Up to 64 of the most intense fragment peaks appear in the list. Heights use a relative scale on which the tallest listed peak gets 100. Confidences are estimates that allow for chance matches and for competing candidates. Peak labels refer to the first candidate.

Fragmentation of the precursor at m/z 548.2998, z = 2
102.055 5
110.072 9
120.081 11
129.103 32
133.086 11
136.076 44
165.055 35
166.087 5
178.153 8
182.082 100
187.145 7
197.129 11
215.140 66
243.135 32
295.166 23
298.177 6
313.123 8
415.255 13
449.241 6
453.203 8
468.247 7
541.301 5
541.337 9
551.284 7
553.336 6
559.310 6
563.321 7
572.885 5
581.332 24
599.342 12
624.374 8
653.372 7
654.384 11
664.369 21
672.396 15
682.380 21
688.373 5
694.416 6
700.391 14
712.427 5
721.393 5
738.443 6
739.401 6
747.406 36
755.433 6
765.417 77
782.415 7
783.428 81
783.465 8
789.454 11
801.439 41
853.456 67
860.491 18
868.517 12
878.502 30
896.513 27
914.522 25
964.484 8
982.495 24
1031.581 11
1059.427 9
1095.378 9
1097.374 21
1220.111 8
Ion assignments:
* 182.08 = y1+ +Y
* 295.17 = y2+ +L
* 738.44 = y6+
* 243.14 = b2+ +EL
* 599.34 = b5+ +DKL
* 700.39 = b6+ +T
* 801.44 = b7+ +T
* 914.52 = b8+ +L
* 468.25 = b4-H2O+
* 581.33 = b5-H2O+
* 682.38 = b6-H2O+
* 783.43 = b7-H2O+
* 896.51 = b8-H2O+
* 102.06 = a1+
* 215.14 = a2+
* 672.40 = a6+
* 136.08 = imm(Y)
Proposed peptide: ELDKLTTLY, very high
Mods: none | Chemical formula: C50H82N10O17 | Calculated mass: 1094.5859 Da | Explained intensity: 46% | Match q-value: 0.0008 | From protein: Serine/threonine-protein kinase MRCK alpha (CDC42BPA, Q5VT25) | Location: 782-790 | Protein's organism: Homo sapiens | Observed mass: 1094.585 Da

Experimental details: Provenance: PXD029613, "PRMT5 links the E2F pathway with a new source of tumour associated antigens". The sample was prepared from Homo sapiens. Conditions of this sample: strain: HCT116; material: colon cancer cells. These peptides were analyzed without prior protease digestion. Recorded on Orbitrap Fusion Lumos.